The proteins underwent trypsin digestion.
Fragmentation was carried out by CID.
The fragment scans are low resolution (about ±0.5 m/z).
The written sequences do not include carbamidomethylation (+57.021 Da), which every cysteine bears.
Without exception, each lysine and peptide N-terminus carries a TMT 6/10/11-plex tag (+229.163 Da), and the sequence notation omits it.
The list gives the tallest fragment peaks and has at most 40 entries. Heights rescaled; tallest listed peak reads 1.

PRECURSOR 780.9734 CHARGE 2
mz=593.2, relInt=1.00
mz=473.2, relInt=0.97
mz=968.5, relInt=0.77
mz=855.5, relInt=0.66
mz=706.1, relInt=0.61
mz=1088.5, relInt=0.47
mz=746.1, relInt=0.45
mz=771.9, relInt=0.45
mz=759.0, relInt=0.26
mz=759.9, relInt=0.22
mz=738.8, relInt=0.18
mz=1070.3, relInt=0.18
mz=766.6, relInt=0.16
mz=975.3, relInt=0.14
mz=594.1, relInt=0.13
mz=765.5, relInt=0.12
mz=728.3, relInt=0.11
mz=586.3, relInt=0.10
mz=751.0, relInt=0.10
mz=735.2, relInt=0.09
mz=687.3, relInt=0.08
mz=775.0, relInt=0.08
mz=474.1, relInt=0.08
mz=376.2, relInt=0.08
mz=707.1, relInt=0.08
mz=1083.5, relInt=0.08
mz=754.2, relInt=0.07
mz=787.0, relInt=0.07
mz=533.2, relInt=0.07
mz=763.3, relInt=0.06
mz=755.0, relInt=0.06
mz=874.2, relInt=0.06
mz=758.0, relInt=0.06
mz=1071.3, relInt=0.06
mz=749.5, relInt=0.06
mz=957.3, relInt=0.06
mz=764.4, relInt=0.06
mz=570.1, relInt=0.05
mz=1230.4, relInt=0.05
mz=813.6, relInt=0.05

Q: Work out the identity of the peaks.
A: {"376.2": "y1 +K", "473.2": "y2 +P", "586.3": "y3 +I", "687.3": "y4 +T", "855.5": "y6 +PA", "968.5": "y7 +L", "1083.5": "y8 +D", "593.2": "b3 +TFD", "706.1": "b4 +L", "975.3": "b7 +PAT", "1088.5": "b8 +I", "533.2": "y8-18(2+)", "957.3": "b7-18", "771.9": "p-18(2+)", "474.1": "y2 isotope", "594.1": "b3 isotope", "707.1": "b4 isotope"}

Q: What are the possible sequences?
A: TFDLPATIPK
Match confidence: firm

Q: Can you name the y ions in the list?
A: y1, y2, y3, y4, y6, y7 and y8.